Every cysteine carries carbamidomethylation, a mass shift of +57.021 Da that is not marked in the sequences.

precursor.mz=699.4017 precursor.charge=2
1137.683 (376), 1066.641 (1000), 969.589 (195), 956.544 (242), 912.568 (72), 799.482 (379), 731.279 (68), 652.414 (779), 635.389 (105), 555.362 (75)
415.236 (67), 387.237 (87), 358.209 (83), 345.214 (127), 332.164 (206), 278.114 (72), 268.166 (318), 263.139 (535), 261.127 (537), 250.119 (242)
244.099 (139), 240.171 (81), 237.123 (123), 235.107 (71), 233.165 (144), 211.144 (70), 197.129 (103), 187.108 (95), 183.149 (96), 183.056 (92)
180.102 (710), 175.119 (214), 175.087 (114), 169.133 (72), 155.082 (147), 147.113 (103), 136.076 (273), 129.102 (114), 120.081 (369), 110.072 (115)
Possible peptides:
1. LM[Oxidation]APGLFPPAVIR [99%]
Modified residues: oxidation on M2; Chemical formula: C66H108N16O15S; Mass error: -0.9 ppm; Explained intensity: 56%; Observed mass: 1396.789 Da; Residues whose order the peaks leave open: L1-M2, P9-I12
Annotated peaks:
1137.683 (376) "y11", 1066.641 (1000) "y10", 969.589 (195) "y9", 956.544 (242) "?", 912.568 (72) "y8", 799.482 (379) "y7", 731.279 (68) "?", 652.414 (779) "y6", 635.389 (105) "y6-NH3", 555.362 (75) "y5"
415.236 (67) "int(PGLF)", 387.237 (87) "?", 358.209 (83) "?", 345.214 (127) "?", 332.164 (206) "b3", 278.114 (72) "?", 268.166 (318) "b3-CH4SO", 263.139 (535) "?", 261.127 (537) "b2", 250.119 (242) "?"
244.099 (139) "?", 240.171 (81) "?", 237.123 (123) "?", 235.107 (71) "?", 233.165 (144) "?", 211.144 (70) "?", 197.129 (103) "b2-CH4SO", 187.108 (95) "?", 183.149 (96) "?", 183.056 (92) "?"
180.102 (710) "?", 175.119 (214) "y1", 175.087 (114) "?", 169.133 (72) "?", 155.082 (147) "int(PG)", 147.113 (103) "?", 136.076 (273) "?", 129.102 (114) "?", 120.081 (369) "imm(F)", 110.072 (115) "?"

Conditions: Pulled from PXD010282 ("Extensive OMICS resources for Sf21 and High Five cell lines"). The study covers Spodoptera frugiperda and Trichoplusia ni. Recorded for this sample: strain: Sf21; material: cells; extract: tryptic peptides, high pH reversed-phase prefractionated; method: MaxQuant Andromeda peak list, HCD FTMS. Digestion was done with trypsin. Where isotope peaks gave a fragment's charge, it was converted to its singly charged m/z.